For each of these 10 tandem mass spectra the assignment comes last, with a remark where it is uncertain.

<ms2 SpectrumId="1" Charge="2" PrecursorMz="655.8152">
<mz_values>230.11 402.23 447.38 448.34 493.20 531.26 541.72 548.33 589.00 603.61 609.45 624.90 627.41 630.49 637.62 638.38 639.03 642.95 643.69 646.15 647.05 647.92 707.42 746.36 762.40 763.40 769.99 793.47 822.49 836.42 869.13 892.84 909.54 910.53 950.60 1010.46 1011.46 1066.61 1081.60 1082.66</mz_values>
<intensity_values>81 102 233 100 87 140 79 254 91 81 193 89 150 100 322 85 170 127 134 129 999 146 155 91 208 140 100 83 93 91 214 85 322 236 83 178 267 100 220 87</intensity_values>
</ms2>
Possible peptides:
1. NDATFTITGGADK 99%
Cleavages seen: 6 of 12
Marked peaks:
y5	447.38
y6 +T	548.33
y8 +TI	762.40
y9 +F	909.54
y10 +T	1010.46
y11 +A	1081.60
y11(2+)	541.72
b2 +ND	230.11
b4 +AT	402.23
b7-NH3	746.36
a8	836.42
b5-H2O or y6-NH3	531.26
precursor-H2O(2+)	647.05
y9+i	910.53
y11+i	1082.66

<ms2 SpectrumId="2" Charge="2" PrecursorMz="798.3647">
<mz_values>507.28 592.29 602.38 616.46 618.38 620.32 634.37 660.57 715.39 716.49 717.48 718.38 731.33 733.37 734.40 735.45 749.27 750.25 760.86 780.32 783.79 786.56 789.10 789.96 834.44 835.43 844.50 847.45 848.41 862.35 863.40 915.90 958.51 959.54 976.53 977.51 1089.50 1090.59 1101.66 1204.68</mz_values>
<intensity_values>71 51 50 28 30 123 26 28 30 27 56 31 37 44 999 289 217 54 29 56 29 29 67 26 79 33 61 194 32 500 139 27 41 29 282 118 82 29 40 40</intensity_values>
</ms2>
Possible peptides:
1. FDEDIEIPDNFNK 99%
Cleavages seen: 5 of 12
Marked peaks:
y6	734.40
y7 +I	847.45
y8 +E	976.53
y9 +I	1089.50
y10 +D	1204.68
b4	507.28
b5 +I	620.32
b6 +E	749.27
b7 +I	862.35
y8-H2O	958.51
b5-H2O	602.38
b6-H2O	731.33
b7-H2O	844.50
a5	592.29
a7	834.44
y6+i	735.45
b6+i	750.25
y7+i	848.41
b7+i	863.40
y8+i	977.51
y9+i	1090.59

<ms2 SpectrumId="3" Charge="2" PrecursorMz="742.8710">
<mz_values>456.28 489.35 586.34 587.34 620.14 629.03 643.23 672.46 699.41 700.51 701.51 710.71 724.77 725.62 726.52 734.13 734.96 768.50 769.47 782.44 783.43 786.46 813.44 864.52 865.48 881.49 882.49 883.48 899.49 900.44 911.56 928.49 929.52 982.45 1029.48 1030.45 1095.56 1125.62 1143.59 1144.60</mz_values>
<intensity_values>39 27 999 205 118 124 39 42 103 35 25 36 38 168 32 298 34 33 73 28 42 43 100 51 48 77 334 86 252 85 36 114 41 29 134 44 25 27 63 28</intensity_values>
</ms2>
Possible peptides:
1. IDLNTDNLPENAR 99%
Cleavages seen: 8 of 12
Marked peaks:
y4	489.35
y5 +P	586.34
y6 +L	699.41
y7 +N	813.44
y8 +D	928.49
y9 +T	1029.48
y10 +N	1143.59
y11(2+) +L	629.03
b4	456.28
b6 +TD	672.46
b7 +N	786.46
b8 +L	899.49
b7-H2O	768.50
b7-NH3	769.47
b8-H2O	881.49
b8-NH3	882.49
precursor-H2O(2+)	734.13
y5+i	587.34
y6+i	700.51
b8-NH3+i	883.48
b8+i	900.44
y8+i	929.52
y9+i	1030.45
y10+i	1144.60

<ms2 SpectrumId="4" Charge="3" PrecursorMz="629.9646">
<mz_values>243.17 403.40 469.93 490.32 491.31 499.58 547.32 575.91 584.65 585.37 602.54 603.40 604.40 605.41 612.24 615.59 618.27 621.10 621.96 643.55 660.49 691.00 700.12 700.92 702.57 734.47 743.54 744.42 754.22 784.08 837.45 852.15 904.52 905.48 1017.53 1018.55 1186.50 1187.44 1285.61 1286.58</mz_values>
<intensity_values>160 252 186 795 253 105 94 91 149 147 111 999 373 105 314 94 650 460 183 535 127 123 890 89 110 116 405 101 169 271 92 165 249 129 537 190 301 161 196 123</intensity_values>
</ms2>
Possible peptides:
1. MPAFGSYTTDDVLSVER 90%
Cleavages seen: 5 of 16
Marked peaks:
y3 +VER	403.40
y4 +S	490.32
y5 +L	603.40
y6 +V	702.57
b7	754.22
b11	1186.50
b12 +V	1285.61
b12(2+)	643.55
b13(2+) +L	700.12
b14(2+) +S	743.54
b8-H2O	837.45
b9-H2O(2+)	469.93
b13-H2O(2+)	691.00
b14-H2O(2+)	734.47
b15-H2O(2+)	784.08
y4+i	491.31
y5+i	604.40
b11+i	1187.44
b12+i	1286.58

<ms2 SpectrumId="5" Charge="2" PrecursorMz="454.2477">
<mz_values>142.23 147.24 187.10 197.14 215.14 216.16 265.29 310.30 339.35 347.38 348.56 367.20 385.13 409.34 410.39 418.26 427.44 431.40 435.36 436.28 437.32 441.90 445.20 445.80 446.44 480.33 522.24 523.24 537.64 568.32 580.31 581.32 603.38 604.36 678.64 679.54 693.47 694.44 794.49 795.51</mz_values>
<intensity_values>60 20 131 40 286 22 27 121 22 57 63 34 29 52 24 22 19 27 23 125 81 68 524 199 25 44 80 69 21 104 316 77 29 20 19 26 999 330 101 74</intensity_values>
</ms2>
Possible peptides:
1. ITLGGDGFK 99%
Cleavages seen: 5 of 8
Marked peaks:
y1 +K	147.24
y6	580.31
y7 +L	693.47
y7(2+)	347.38
y8 +T	794.49
b2 +IT	215.14
b4 +LG	385.13
b2-H2O	197.14
b3-H2O	310.30
b4-H2O	367.20
a2	187.10
precursor-H2O(2+)	445.20
y6+i	581.32
y7+i	694.44

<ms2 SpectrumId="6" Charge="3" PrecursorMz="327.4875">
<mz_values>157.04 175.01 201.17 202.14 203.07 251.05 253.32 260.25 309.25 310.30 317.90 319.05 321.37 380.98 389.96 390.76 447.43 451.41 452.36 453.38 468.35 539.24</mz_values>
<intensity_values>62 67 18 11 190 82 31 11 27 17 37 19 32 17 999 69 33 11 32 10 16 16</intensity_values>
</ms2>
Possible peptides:
1. SDPFSHYK 90%
Cleavages seen: 1 of 7
Marked peaks:
y6(2+)	389.96
b2 +SD	203.07

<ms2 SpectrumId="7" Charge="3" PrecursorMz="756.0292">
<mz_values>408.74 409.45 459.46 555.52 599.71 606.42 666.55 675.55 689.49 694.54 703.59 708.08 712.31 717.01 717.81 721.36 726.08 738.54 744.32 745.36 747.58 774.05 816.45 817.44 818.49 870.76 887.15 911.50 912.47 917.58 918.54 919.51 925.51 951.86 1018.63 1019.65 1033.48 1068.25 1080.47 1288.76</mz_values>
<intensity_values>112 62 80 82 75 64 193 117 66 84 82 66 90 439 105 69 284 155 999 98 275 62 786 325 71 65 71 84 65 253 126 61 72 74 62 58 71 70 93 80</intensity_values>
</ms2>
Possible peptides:
1. ETDVQKLEDQYTPLSNEEK 90%
Cleavages seen: 6 of 18
Marked peaks:
y5	606.42
y7 +PL	816.45
y7(2+)	408.74
y8 +T	917.58
y8(2+)	459.46
y9 +Y	1080.47
y15(2+)	911.50
y17(2+) +DV	1018.63
b11(2+)	675.55
b12(2+) +T	726.08
b8-H2O	925.51
b11-H2O(2+)	666.55
b12-H2O(2+)	717.01
y7+i	817.44
y8+i	918.54

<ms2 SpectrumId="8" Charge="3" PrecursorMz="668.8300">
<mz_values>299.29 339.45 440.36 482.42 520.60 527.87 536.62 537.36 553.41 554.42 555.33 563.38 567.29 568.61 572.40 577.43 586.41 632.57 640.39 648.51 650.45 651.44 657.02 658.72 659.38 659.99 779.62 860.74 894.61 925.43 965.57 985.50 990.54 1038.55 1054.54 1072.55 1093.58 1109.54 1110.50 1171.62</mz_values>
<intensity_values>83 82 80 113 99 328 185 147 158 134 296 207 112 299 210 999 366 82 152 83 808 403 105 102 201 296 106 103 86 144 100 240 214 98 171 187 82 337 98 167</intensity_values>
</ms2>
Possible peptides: none found

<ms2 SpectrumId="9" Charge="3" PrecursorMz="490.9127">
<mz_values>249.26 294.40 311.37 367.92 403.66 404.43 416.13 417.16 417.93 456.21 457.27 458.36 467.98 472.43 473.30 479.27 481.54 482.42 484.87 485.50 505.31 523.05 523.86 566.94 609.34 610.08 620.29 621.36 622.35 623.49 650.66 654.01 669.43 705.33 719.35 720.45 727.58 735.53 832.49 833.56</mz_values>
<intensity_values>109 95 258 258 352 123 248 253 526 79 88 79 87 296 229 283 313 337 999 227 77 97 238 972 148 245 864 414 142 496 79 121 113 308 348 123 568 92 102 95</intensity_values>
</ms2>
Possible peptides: no peptide assigned

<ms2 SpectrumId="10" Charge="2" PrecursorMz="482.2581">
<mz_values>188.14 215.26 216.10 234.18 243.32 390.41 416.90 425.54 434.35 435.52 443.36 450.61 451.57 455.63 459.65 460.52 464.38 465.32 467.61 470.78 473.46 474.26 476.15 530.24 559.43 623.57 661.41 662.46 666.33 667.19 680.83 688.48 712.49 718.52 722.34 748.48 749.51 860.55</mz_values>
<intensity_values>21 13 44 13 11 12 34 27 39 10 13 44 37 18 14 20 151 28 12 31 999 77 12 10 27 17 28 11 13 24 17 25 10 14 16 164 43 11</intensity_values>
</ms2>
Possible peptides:
1. NTSNLSISK 85%
2. other 15%
Cleavages seen: 4 of 8
Marked peaks:
y2 +SK	234.18
y4 +SI	434.35
y6 +NL	661.41
y7 +S	748.48
b2 +NT	216.10
a2	188.14
precursor-H2O(2+)	473.46
y4+i	435.52
y6+i	662.46
y7+i	749.51

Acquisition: The study's record names Bathymodiolus thermophilus and Bathymodiolus azoricus. Sample conditions: material: gill tissue. Protease: trypsin. Fragment tolerance: 0.5 m/z.